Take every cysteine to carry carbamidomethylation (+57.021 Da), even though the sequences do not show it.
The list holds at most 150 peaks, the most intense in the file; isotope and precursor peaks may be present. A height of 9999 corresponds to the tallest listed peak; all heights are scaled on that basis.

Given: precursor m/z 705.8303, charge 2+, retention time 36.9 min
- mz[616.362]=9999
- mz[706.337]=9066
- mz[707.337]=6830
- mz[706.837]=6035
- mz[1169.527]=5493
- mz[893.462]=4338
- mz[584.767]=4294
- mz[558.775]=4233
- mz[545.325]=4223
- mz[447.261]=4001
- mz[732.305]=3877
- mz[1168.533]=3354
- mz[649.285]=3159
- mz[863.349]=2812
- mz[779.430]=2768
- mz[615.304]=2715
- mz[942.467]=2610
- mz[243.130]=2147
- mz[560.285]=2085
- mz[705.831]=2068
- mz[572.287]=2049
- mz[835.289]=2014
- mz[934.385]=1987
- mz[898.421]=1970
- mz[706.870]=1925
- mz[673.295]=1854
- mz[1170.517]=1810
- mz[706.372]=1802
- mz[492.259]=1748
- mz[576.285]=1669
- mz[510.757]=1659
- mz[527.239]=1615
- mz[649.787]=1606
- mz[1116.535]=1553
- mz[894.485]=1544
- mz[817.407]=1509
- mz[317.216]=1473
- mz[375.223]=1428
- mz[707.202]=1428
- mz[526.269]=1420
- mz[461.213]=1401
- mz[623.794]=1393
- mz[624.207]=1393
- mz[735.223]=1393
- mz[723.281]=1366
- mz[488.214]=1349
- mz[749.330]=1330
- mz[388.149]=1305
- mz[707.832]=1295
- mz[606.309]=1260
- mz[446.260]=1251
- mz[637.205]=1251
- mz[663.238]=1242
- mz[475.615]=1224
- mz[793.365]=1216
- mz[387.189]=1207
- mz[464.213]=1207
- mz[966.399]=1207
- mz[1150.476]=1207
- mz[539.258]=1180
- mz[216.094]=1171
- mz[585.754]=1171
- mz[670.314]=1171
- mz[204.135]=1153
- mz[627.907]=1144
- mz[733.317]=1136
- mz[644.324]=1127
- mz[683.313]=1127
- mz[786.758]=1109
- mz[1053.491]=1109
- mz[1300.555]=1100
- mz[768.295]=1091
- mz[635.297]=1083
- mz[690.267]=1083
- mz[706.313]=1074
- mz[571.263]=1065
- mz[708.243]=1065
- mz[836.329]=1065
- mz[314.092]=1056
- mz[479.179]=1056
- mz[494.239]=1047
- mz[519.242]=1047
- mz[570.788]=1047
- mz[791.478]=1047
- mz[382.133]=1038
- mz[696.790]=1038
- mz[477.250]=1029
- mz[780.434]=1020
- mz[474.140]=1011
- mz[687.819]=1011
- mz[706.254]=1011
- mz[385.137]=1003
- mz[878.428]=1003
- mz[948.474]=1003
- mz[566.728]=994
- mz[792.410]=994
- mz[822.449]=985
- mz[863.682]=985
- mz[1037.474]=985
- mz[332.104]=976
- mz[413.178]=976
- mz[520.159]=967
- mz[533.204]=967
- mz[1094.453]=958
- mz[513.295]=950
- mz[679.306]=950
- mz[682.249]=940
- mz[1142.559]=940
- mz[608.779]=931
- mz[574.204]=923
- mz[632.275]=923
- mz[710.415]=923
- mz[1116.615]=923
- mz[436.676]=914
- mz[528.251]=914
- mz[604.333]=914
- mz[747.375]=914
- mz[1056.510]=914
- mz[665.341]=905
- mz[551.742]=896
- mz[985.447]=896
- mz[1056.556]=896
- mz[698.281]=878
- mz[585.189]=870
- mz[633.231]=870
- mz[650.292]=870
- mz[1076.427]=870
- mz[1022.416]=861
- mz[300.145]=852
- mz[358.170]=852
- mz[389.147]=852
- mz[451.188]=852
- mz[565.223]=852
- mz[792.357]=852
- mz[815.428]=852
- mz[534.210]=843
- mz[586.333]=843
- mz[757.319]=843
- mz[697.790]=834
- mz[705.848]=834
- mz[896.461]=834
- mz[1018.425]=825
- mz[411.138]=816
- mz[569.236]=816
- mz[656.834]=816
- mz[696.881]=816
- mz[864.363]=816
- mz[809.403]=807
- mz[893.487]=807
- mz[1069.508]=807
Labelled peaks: 204.135 (y2 +GK), 317.216 (y3 +L), 446.260 (y4 +E), 545.325 (y5 +V), 616.362 (y6 +A), 779.430 (y7 +Y), 893.462 (y8 +N), 1053.491 (y9 +C), 1168.533 (y10 +N[Deamidated]), 584.767 (y10^2+), 649.285 (y11^2+ +E), 243.130 (b2 +IE), 1094.453 (b9), 1076.427 (b9-18), 705.831 (p^2+), 649.787 (y11^2+ 13C), 650.292 (y11^2+ 13C2), 780.434 (y7 13C)
First choice: IEN[Deamidated]CNYAVELGK, probability 50% / LEN[Deamidated]CNYAVELGK, probability 50%

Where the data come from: organism=Homo sapiens. Recorded for this sample: material: esophagogastric junction tissue. Protein cleavage by trypsin. For these measurements the instrument was autoflex.